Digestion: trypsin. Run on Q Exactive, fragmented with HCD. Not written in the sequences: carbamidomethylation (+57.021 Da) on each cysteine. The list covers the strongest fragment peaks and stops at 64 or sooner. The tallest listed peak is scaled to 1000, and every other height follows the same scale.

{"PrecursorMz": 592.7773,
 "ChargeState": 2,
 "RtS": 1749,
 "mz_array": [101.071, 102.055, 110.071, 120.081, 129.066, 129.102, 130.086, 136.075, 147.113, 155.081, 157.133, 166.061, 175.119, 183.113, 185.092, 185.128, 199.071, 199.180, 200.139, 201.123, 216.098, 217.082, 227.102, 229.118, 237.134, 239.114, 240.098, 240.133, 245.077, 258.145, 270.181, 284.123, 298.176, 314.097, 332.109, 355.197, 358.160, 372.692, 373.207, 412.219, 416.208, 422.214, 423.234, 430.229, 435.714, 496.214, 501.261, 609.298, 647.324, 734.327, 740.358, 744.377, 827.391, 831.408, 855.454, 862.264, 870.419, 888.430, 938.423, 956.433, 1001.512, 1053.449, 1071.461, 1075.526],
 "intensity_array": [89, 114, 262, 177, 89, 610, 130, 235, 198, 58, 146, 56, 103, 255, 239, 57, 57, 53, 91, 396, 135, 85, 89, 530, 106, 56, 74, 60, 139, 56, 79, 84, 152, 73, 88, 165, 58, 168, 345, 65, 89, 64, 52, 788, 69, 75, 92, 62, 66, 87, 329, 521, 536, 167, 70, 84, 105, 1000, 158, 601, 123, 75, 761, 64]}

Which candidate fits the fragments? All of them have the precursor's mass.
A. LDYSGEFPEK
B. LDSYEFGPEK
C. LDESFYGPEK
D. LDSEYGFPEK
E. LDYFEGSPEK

Best fit: C

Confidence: 99%
Annotated peaks: y1 (147.113), y3 (373.207), y4 (430.229), y6 (740.358), y7 (827.391), y8 (956.433), y9 (1071.461), b2 (229.118), b3 (358.160), y1-H2O (129.102), y1-NH3 (130.086), y2-H2O (258.145), y3-H2O (355.197), y4-H2O (412.219), y8-H2O (938.423), y9-H2O (1053.449), a2 (201.123), internal-GP (155.081), internal-ES-H2O (199.071), internal-ES (217.082), internal-PE (227.102), internal-DE (245.077), internal-GPE (284.123), internal-DES-H2O (314.097), internal-DES (332.109), immonium E (102.055), immonium F (120.081), immonium Y (136.075)